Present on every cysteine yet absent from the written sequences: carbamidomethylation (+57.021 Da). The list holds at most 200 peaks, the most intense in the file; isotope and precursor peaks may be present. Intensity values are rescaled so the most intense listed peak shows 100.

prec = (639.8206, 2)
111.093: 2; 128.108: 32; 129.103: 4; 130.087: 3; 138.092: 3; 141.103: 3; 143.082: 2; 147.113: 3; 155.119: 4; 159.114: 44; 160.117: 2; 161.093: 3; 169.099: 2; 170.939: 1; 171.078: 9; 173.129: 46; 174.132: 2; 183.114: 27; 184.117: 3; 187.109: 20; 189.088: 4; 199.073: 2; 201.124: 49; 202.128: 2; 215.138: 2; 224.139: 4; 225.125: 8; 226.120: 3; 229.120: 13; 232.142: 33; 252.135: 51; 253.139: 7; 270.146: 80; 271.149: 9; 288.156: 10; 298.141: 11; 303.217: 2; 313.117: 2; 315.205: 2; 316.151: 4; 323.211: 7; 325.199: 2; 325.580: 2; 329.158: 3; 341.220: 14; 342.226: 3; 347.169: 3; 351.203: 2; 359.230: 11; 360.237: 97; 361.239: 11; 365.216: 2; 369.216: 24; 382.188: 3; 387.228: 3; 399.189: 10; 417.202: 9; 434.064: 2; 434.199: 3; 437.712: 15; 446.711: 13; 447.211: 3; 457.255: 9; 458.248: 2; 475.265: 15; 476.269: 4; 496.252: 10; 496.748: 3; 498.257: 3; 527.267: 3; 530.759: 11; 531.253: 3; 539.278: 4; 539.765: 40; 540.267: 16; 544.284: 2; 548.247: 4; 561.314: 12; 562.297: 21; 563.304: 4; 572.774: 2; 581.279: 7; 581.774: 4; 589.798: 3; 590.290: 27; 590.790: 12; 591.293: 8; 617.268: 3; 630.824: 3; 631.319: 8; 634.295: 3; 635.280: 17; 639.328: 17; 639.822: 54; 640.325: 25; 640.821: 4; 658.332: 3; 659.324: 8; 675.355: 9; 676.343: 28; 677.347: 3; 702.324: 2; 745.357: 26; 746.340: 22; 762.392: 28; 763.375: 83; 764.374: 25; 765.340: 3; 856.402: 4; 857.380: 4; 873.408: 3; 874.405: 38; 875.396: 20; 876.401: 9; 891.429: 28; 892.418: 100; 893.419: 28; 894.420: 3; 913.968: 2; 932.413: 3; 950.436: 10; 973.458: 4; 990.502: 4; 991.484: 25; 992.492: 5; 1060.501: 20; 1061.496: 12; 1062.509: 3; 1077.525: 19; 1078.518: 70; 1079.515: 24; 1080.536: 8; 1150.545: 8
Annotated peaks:
129.10 y1-H2O
130.09 y1-NH3
147.11 y1
159.11 internal SV-CO
160.12 internal SV-CO M+1
161.09 internal TS-CO
169.10 internal SV-H2O
171.08 internal TS-H2O
173.13 a2
174.13 a2 M+1
183.11 b2-H2O
184.12 b2-H2O M+1
187.11 internal SV
189.09 internal TS
201.12 b2
202.13 b2 M+1
229.12 internal VE
270.15 b3-H2O
271.15 b3-H2O M+1
288.16 b3
298.14 internal SVE-H2O
303.22 y2
316.15 internal SVE
329.16 internal N(+0.98)GR
342.23 y3-H2O
359.23 a4
360.24 y3
361.24 y3 M+1
369.22 b4-H2O
382.19 y7²⁺
387.23 b4
417.20 internal TSVE
437.71 y8-H2O²⁺
446.71 y8²⁺
447.21 y8²⁺ M+1
457.26 y4-H2O
475.27 y4
476.27 y4 M+1
496.25 y9²⁺
496.75 y9²⁺ M+1
498.26 b5-H2O
530.76 y10-H2O²⁺
531.25 y10-NH3²⁺
539.77 y10²⁺
540.27 y10²⁺ M+1
544.28 y5-H2O
562.30 y5
563.30 y5 M+1
581.28 y11-H2O²⁺
590.29 y11²⁺
590.79 y11²⁺ M+1
591.29 y11²⁺ M+2
630.82 prec-H2O²⁺
639.82 prec²⁺
640.33 prec²⁺ M+1
640.82 prec²⁺ M+2
658.33 y6-H2O
659.32 y6-NH3
676.34 y6
677.35 y6 M+1
745.36 y7-H2O
746.34 y7-NH3
763.38 y7
764.37 y7 M+1
874.41 y8-H2O
875.40 y8-NH3
876.40 y8-NH3 M+1
892.42 y8
893.42 y8 M+1
894.42 y8 M+2
991.48 y9
992.49 y9 M+1
1060.50 y10-H2O
1061.50 y10-H2O M+1
1062.51 y10-H2O M+2
1078.52 y10
1079.52 y10 M+1
Candidates:
  VTSVESNSN(+0.98)GRK (99%)
Modified residues: deamidation on N9
Elemental formula: C50H87N17O22
Intensity explained: 76%
Bonds covered: 11 of 11
Species: Homo sapiens
Measured neutral mass: 1277.627 Da
Stretches of unproven order: none

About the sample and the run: This sample is of Homo sapiens origin. Fragmentation = HCD.